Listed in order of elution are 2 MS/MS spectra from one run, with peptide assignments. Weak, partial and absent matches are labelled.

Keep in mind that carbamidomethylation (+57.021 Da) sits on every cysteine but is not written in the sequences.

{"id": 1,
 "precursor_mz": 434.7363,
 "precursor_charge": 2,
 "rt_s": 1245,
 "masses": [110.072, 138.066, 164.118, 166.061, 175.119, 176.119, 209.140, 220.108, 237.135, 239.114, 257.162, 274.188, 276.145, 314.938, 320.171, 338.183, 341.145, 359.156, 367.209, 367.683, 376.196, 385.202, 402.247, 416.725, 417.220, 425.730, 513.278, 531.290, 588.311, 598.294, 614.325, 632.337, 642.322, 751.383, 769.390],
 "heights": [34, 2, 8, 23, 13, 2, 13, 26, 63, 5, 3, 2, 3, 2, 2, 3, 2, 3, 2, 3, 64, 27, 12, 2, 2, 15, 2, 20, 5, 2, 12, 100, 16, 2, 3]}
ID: VHTEQVR
How sure: 0.99
Next best: none
Modified residues: none
Monoisotopic mass: 867.4563 Da
Precursor error: +2.1 ppm
Taxon: Homo sapiens
Precursor neutral mass: 867.458 Da
What each peak is: 632.337 = y5, 376.196 = y6-H2O++, 237.135 = b2, 110.072 = imm H, 385.202 = y6++, 531.290 = y4, 425.730 = parent-H2O++, 209.140 = a2, 175.119 = y1, 614.325 = y5-H2O, 402.247 = y3, 239.114 = int HT, 359.156 = int TEQ, 338.183 = b3, 769.390 = y6, 257.162 = y2-NH3, 513.278 = y4-H2O, 751.383 = y6-H2O, 274.188 = y2, 320.171 = b3-H2O, 341.145 = int TEQ-H2O

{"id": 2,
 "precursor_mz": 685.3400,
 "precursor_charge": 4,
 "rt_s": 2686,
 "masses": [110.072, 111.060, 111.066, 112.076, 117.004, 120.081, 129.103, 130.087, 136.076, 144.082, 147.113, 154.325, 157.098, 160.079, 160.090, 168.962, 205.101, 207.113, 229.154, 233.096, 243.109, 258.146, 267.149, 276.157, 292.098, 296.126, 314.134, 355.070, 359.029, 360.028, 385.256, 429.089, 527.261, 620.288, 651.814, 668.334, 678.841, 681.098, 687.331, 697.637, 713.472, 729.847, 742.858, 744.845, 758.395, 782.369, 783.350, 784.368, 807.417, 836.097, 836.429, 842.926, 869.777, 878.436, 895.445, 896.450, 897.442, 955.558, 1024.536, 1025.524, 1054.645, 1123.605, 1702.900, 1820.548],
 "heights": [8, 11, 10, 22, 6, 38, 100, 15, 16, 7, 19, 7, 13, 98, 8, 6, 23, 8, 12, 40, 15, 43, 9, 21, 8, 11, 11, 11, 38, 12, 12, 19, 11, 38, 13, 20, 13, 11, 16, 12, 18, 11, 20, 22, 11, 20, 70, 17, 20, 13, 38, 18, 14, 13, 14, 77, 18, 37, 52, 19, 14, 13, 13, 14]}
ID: MTSFHRFFFTANQVKIYTNQ[Deamidated]EK
How sure: 0.55
Next best: MTSFHRFFFTANQVKIYTN[Deamidated]QEK, 0.45
Taxon: Homo sapiens
Precursor neutral mass: 2737.331 Da
What each peak is, assuming the first: 129.103 = y1-H2O, 896.450 = y7, 783.350 = y6, 1024.536 = y8, 258.146 = y2-H2O, 233.096 = b2, 836.429 = y20+++ isotope, 620.288 = y5, 120.081 = imm F, 205.101 = a2, 276.157 = y2, 147.113 = y1, 842.926 = y14++, 136.076 = imm Y, 687.331 = b11++, 130.087 = y1-NH3, 243.109 = int NQ, 869.777 = y21+++, 1123.605 = y9, 836.097 = y20+++, 651.814 = b10++, 878.436 = y7-H2O, 110.072 = imm H

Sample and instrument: Sampled organism(s): Homo sapiens. Digestion was done with trypsin. The data were collected using HCD fragmentation.